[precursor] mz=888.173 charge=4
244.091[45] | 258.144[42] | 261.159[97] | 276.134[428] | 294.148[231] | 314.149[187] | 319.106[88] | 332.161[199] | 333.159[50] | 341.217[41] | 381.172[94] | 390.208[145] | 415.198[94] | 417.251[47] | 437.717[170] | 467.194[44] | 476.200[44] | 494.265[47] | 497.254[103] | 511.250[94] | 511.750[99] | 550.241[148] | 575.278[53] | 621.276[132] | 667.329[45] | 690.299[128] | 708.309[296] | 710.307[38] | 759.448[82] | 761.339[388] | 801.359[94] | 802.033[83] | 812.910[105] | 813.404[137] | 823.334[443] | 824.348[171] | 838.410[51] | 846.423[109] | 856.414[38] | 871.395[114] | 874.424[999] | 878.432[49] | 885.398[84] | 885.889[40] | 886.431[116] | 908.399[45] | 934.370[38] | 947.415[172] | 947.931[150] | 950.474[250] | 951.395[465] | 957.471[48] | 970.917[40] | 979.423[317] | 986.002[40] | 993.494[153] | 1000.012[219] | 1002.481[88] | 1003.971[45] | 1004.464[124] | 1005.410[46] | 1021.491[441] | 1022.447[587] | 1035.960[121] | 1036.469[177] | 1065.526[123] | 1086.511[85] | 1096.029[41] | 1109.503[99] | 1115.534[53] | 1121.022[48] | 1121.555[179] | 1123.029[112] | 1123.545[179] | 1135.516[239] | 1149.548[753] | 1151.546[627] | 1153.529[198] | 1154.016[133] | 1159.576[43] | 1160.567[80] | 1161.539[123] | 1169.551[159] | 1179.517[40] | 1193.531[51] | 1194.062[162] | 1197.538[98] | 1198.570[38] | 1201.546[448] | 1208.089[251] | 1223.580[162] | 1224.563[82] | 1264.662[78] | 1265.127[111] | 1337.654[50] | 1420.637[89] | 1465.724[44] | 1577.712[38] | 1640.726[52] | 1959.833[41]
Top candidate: GGEDLRQDQRVEQLFQVMN[+0.9840]GILAQDSAC[+57.0215]SQR (very strong, 98%)
Mods: deamidation on N19 and carbamidomethylation on C28
Elemental formula: C145H237N47O53S2
Bond coverage: 17 of 30
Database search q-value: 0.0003
Protein match: DNA-dependent protein kinase catalytic subunit (PRKDC, P78527)
Organism: Homo sapiens
Observed mass: 3548.663 Da
Order not fixed by the main ion series: G1-E3, D4-D8, Q9-L14, S29-R31
Explained peaks: b3 244.09; internal-SAC[+57.0215] 319.11; y3 390.21; y8-H2O 2+ 467.19; y8 2+ 476.20; y4 550.24; y5 621.28; y6-H2O 690.30; y6 708.31; b14 2+ 812.91; b14 2+ iso1 813.40; y7 823.33; b8 871.40; b15 2+ 886.43; y8-NH3 934.37; b16 2+ 950.47; y8 951.40; b17 2+ 1000.01; y9-NH3 1005.41; y9 1022.45; b18 2+ 1065.53; b19 2+ 1123.03; y10 1135.52; b20 2+ 1151.55; b21 2+ 1208.09; y13 1420.64

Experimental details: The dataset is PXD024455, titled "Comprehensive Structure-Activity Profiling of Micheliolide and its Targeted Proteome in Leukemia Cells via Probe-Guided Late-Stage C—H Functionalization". The analysed material came from Homo sapiens. Sample details: strain: M9-ENL1; material: cell lysate; extract: neutravidin pull-down with biotinylated micheliolide probe. Digestion was done with trypsin. The mass spectrometer used was Q Exactive Plus, with HCD as the fragmentation method.